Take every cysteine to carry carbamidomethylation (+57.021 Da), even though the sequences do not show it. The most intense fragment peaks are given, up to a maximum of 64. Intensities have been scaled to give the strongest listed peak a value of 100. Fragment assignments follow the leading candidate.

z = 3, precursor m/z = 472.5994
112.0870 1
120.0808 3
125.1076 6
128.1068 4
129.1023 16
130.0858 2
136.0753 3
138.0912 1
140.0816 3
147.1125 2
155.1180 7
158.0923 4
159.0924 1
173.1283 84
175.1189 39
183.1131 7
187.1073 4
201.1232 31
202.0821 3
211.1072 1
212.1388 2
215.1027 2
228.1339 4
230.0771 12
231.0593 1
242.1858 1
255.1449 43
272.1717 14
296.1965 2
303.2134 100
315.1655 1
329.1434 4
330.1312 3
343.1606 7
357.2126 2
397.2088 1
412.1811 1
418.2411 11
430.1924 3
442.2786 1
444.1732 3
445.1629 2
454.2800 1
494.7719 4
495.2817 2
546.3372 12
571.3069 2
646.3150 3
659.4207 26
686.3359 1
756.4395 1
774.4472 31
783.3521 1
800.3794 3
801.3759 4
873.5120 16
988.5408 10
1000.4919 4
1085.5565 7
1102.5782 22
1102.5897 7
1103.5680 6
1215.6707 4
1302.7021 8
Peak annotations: {"175.1189": "y1 +R", "303.2134": "y2 +K", "418.2411": "y3 +D", "546.3372": "y4 +K", "659.4207": "y5 +L", "774.4472": "y6 +D", "873.5120": "y7 +V", "988.5408": "y8 +D", "494.7719": "y8²⁺", "1102.5897": "y9 +N", "1215.6707": "y10 +I", "1302.7021": "y11 +S", "201.1232": "b2 +LS", "158.0923": "y1-NH3", "756.4395": "y6-H2O", "1085.5565": "y9-NH3", "183.1131": "b2-H2O", "296.1965": "b3-H2O", "173.1283": "a2", "187.1073": "DV-CO internal", "202.0821": "ND-CO internal", "215.1027": "DV internal", "228.1339": "IN internal", "230.0771": "ND internal", "242.1858": "LK internal", "315.1655": "SIN internal", "329.1434": "NDV internal", "330.1312": "DVD internal", "343.1606": "IND internal", "357.2126": "DLK internal", "430.1924": "SIND internal", "444.1732": "NDVD internal", "112.0870": "R-NH3 immonium"}
Potential peptides:
1) LSINDVDLKDKR [99%]
Mods: none
Cleavages seen: 11 of 11
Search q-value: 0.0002
Precursor neutral mass: 1414.776 Da
Order not fixed by the main ion series: none

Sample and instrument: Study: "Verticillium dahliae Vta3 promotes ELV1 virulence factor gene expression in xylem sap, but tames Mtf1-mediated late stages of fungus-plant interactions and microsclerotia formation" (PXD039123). The sample is from Verticillium dahliae JR2. The protease used was trypsin. Instrument for these spectra: Q Exactive HF. Fragment peaks have been charge-reduced to 1+ wherever their charge could be determined.